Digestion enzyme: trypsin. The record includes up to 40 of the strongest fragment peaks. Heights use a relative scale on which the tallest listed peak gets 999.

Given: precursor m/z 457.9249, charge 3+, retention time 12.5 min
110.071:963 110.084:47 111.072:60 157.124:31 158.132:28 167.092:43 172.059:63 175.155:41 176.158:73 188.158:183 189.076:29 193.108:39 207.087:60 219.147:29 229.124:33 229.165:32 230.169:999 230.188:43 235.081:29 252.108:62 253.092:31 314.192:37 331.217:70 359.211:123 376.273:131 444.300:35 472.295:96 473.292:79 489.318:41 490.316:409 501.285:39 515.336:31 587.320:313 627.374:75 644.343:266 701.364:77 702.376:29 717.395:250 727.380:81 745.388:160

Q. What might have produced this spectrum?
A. (tmt)-ELDGTHNK(tmt) (99%)

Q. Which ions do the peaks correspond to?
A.
imm H	110.071
imm H isotope	111.072
whole tag	230.169
internal HN	252.108
y3^2+	314.192
a1	331.217
b1	359.211
y1	376.273
a2	444.300
b2	472.295
y2-NH3	473.292
y2	490.316
b3	587.320
y3	627.374
b4	644.343
a5	717.395
b5-H2O	727.380
b5	745.388

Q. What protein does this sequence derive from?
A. phosphopyruvate hydratase (HaLaN_24834, A0A699ZXB8, Haematococcus lacustris), residues 139 to 146.